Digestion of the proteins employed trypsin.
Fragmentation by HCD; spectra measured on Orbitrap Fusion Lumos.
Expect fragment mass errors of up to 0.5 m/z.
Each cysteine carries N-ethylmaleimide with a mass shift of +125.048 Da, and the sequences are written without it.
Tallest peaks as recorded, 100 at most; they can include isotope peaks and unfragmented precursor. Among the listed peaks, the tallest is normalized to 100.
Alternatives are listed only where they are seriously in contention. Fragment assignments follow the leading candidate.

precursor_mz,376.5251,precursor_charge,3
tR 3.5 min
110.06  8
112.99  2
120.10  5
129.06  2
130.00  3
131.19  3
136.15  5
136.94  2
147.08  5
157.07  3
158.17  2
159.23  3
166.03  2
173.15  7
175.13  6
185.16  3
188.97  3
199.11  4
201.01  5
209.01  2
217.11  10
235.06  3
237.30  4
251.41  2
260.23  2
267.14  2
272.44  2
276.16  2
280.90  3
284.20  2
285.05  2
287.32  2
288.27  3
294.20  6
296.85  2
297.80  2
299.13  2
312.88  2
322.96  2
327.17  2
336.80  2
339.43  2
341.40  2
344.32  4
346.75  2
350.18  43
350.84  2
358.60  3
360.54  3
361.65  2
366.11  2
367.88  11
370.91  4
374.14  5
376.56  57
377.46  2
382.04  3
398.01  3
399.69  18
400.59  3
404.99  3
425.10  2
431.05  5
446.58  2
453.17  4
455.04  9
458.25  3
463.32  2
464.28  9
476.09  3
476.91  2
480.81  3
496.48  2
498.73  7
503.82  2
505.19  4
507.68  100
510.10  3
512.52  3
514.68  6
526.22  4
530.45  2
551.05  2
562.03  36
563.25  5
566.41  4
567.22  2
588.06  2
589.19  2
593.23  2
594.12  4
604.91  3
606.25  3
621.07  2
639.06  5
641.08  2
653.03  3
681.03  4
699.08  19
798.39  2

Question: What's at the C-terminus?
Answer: Arginine, written R.

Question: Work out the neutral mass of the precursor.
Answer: From (m/z − 1.00728) × 3 we get 1126.553 Da.

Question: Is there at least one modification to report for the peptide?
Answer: No, none to report.

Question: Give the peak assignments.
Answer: 507.68 y9^2; 350.18 y6^2; 562.03 y5; 699.08 y6; 399.69 y7^2; 455.04 y8-18^2; 464.28 y8^2; 110.06 H immonium; 175.13 y1; 201.01 b2; 374.14 y3; 505.19 y4

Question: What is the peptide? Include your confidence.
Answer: LSEVHGMAQR (99%)

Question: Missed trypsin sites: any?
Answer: It has none.

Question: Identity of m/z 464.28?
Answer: The peak at m/z 464.28 is the ion y8^2, which here means the last 8 residues (EVHGMAQR), charge 2+.

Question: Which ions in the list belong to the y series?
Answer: y1, y3, y4, y5, y6, y7, y8 and y9.